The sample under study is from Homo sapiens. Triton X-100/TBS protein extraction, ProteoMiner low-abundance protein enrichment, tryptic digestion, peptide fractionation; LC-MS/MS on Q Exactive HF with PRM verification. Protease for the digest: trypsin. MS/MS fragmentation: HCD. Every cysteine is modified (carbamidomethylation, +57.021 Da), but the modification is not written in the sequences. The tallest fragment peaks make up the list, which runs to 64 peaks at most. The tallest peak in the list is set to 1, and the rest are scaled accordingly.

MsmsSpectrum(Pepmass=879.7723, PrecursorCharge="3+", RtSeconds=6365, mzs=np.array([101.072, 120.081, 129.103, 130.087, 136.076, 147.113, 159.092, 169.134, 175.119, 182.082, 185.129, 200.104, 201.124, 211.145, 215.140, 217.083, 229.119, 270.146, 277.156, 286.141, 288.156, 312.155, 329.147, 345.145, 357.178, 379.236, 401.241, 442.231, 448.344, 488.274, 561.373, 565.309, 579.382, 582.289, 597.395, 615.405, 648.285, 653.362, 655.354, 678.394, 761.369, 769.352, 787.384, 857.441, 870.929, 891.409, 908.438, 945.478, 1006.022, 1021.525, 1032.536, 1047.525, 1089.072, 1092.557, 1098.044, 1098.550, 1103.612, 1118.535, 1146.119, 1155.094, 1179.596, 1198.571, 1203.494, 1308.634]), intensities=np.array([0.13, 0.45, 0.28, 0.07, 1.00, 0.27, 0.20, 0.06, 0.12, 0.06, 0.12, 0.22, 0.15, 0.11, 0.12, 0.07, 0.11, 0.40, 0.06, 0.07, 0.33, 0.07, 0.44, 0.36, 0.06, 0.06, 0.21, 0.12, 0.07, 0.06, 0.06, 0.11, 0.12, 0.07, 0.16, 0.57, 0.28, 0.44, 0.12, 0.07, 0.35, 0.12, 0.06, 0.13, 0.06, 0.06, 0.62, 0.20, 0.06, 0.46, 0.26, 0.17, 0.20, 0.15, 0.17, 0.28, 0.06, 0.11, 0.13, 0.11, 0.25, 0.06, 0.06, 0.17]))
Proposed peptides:
1. SSLISMQGPVSELESAIFLNEEEK [90%]
PTMs: none
Formula: C114H185N27O42S
Precursor mass error: +2.3 ppm
Intensity explained: 38%
Observed mass: 2636.295 Da
Order taken from the database: S1-L3, M6-L13, N20-E23
Assigned peaks: 101.072 = Q immonium; 120.081 = F immonium; 129.103 = y(1)-H2O; 130.087 = y(1)-NH3; 147.113 = y(1); 270.146 = b(3)-H2O; 288.156 = b(3); 357.178 = LNE internal; 401.241 = b(4); 488.274 = b(5); 648.285 = y(5); 761.369 = y(6); 891.409 = y(7)-NH3; 908.438 = y(7); 1021.525 = y(8); 1092.557 = y(9); 1179.596 = y(10); 1198.571 = b(12)-H2O; 1308.634 = y(11)